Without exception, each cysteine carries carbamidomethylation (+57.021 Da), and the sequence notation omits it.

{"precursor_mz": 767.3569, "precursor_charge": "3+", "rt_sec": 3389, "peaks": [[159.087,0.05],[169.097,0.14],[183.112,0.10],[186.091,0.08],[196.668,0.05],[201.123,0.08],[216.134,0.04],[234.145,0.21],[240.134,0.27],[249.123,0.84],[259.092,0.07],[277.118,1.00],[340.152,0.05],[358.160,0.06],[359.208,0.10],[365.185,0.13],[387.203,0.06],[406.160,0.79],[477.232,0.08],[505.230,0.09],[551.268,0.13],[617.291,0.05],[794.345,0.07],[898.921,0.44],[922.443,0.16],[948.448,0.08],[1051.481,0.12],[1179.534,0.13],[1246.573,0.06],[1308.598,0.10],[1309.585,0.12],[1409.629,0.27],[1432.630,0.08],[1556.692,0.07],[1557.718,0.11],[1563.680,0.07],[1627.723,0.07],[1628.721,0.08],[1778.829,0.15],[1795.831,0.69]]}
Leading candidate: FEEVPAAFTEQEKNEWMSK (very strong, 99%)
Modified residues: none
Elemental formula: C103H150N24O34S
Bond coverage: 14 of 18
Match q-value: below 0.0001
Taxon: Sordaria macrospora
Measured neutral mass: 2299.049 Da
Cleavage: one end was not made by the enzyme
Fragment matches: internal PA 169.10 | y2-18 216.13 | y2 234.15 | internal PAA 240.13 | a2 249.12 | internal EE 259.09 | b2 277.12 | internal EEV-18 340.15 | internal EEV 358.16 | y3 365.19 | internal PAAF 387.20 | b3 406.16 | a4 477.23 | b4 505.23 | y4 551.27 | internal PAAFTE 617.29 | y6 794.35 | y7 922.44 | y8 1051.48 | y9 1179.53 | y10 1308.60 | y11 1409.63 | y12 1556.69 | y13 1627.72 | y13 isotope 1628.72 | y15-17 1778.83 | y15 1795.83

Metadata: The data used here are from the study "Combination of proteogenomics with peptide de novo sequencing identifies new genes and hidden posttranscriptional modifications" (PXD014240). The sample under study is from Sordaria macrospora. Sample conditions: strain: R19027 (wild type); genotype: wild type; genome: PRJNA391581; material: mycelium; time: 7 days; medium: BMM liquid medium; method: trypsin digestion, pH 8. Peptides were produced with trypsin as the protease.